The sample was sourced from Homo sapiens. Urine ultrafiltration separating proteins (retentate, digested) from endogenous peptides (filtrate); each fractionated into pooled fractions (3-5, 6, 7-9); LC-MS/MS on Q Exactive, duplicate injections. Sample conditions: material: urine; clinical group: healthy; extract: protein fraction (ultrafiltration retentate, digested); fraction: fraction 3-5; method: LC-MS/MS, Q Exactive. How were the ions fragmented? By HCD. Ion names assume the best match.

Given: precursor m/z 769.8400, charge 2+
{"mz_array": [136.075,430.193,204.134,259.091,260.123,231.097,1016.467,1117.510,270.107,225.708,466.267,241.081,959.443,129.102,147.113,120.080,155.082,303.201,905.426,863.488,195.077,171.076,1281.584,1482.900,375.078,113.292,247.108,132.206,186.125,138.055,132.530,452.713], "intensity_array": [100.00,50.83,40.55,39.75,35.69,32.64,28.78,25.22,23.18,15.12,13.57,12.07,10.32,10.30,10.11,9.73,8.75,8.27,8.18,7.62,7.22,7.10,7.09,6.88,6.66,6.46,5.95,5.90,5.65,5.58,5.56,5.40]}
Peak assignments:
- y1, 147.11
- y2, 204.13
- y3, 303.20
- y4, 466.27
- y8, 959.44
- y9, 1016.47
- y10, 1117.51
- b2, 259.09
- y1-H2O, 129.10
- y2-H2O, 186.13
- b2-H2O, 241.08
- a2, 231.10
- immonium Y, 136.08
Candidate: EEYTGSDYQYVGK (99%)
Molecular formula: C68H95N15O26
Precursor mass error: +5.3 ppm
Explained intensity: 60%
Order taken from the database: S6-Q9